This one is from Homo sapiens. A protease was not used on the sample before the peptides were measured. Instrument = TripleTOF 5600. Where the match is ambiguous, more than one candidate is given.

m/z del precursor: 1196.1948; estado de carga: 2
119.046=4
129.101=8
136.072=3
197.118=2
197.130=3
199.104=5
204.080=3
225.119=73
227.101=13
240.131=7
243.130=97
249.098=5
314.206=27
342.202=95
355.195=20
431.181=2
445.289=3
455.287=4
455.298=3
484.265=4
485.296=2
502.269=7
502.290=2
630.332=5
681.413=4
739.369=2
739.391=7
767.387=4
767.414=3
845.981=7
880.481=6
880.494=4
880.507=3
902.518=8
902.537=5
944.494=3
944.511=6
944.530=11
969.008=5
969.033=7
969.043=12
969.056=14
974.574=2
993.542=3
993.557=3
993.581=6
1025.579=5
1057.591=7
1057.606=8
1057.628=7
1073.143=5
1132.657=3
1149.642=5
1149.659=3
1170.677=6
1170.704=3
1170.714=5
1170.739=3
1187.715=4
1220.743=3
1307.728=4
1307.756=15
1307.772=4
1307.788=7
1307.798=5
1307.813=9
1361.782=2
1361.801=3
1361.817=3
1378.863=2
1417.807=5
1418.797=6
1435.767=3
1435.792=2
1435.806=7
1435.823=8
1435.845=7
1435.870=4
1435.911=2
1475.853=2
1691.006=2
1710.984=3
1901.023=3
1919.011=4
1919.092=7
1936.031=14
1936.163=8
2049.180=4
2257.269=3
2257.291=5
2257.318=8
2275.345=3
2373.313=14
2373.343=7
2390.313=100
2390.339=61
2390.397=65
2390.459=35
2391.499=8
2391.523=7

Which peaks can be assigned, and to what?
944.511  y8+
1057.606  y9+
1170.677  y10+
1307.756  y11+
1435.806  y12+
1710.984  y14+
969.033  y16++
1025.579  y17++
243.130  b2+
342.202  b3+
455.287  b4+
1073.143  b18++
1417.807  y12-H2O+
1418.797  y12-NH3+
1919.011  y16-H2O+
225.119  b2-H2O+
314.206  a3+
355.195  internal-PEK
502.269  internal-PEKF
630.332  internal-PEKFQ
767.387  internal-PEKFQH

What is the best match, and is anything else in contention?
(+42.01)-SLVIPEKFQHILRVLNTNID [99%]

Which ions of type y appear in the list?
y8, y9, y10, y11, y12, y14, y16 and y17.

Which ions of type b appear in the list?
b2, b3, b4 and b18.

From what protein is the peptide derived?
Small ribosomal subunit protein uS13 (RPS18, P62269), residues 2 to 21.